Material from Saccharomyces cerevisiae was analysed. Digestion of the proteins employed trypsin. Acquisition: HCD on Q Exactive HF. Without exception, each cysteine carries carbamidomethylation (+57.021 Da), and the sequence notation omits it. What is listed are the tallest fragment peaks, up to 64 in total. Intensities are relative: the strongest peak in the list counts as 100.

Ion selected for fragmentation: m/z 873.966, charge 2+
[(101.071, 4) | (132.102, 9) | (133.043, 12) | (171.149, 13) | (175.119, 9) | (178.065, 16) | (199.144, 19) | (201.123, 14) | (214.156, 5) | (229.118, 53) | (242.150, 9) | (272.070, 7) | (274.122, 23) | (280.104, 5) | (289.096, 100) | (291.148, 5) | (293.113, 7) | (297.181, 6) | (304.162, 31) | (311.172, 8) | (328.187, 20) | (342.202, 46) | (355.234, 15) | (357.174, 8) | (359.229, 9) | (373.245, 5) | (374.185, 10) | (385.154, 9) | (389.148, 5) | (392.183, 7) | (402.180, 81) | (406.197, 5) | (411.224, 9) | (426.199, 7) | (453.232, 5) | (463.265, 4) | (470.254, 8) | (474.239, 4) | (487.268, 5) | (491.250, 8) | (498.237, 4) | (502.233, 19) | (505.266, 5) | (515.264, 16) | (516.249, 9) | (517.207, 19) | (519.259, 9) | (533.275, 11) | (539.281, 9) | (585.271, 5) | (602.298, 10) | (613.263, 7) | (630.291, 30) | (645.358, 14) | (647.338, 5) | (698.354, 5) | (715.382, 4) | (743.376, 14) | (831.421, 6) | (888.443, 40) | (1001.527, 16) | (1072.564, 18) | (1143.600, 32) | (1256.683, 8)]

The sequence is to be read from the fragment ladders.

The precursor ion at m/z 873.966 carries charge 2+, so its neutral mass is 1745.917 Da.

y ions, from the C-terminus, starting at water plus a proton (19.018):
y1 175.119: +156.101 = R
y2 304.162: +129.043 = E
y? 645.358: +341.196 = a gap, not read here
y? 831.421: +186.063 = a gap that could be W, or A + D, or E + G
y? 888.443: +57.022 = G
y? 1001.527: +113.084 = L/I
y? 1072.564: +71.037 = A
y? 1143.600: +71.036 = A
y? 1256.683: +113.083 = L/I
Remainder from the last y ion to MH+: 490.24 = a gap, not read here

b fragments, read from the N-terminus, starting with one proton (1.007):
b2 199.144: +198.137 = a gap consistent with V + V
b3 328.187: +129.043 = E
b4 491.250: +163.063 = Y

That gives <gap 198.137>EYLAALG<gap 186.063><gap 341.196>ER; these steps do not settle the rest. L is written for L/I.

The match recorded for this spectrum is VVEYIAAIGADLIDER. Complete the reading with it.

198.137: VV, 198.137 by calculation
186.063: AD, 186.064 by calculation
341.196: LID, 341.195 by calculation
Whole peptide: calculated 1745.920 Da, measured 1745.917.

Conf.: 0.99
Fragment matches: 342.202 is internal DLI | 888.443 is y8 | 1143.600 is y11 | 304.162 is y2 | 328.187 is b3 | 199.144 is b2 | 1072.564 is y10 | 1001.527 is y9 | 645.358 is y5 | 171.149 is a2 | 242.150 is internal AIG | 175.119 is y1 | 1256.683 is y12 | 491.250 is b4 | 357.174 is internal IGAD | 392.183 is internal VEY | 831.421 is y7 | 505.266 is internal VEYI | 406.197 is internal EYI